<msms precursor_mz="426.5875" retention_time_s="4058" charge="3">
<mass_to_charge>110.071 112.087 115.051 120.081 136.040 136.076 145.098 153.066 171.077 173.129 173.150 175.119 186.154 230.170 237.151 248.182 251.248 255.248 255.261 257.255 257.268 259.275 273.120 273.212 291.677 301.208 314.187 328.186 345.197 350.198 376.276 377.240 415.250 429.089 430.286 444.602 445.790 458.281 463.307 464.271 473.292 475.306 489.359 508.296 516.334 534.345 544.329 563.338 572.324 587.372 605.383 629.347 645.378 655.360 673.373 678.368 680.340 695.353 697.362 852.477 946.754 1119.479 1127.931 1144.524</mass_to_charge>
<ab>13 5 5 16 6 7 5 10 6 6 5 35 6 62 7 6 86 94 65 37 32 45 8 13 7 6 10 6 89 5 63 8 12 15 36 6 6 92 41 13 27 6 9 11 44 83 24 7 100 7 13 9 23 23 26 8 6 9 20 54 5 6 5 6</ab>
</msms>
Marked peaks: 376.276 [y1 +K[TMT6plex]] | 463.307 [y2 +S] | 534.345 [y3 +A] | 605.383 [y4 +A] | 345.197 [b1 +[TMT6plex]-D] | 458.281 [b2 +L] | 572.324 [b3 +N] | 673.373 [b4 +T] | 516.334 [y3-18] | 587.372 [y4-18] | 655.360 [b4-18] | 430.286 [a2] | 544.329 [a3] | 645.378 [a4] | 230.170 [tag ion]
Peptide: [TMT6plex]-DLNTAASK[TMT6plex] - confident
Molecular formula: C49[13C]8H98N12[15N]2O18; Explained intensity: 48%; Backbone bonds with an ion: 7 of 7; Measured neutral mass: 1276.741 Da; Order taken from the database: none

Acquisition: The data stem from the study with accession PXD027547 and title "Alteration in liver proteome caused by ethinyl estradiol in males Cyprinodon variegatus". Organism: Cyprinodon variegatus. The sample: run type: fraction series; material: liver; sex: male; TMT mix: 5 ethinyl estradiol 100 ng/L pools and 5 solvent control (DMSO) pools; time: 7 days exposure. Proteolysis was carried out with trypsin. Data were collected on LTQ Orbitrap Elite.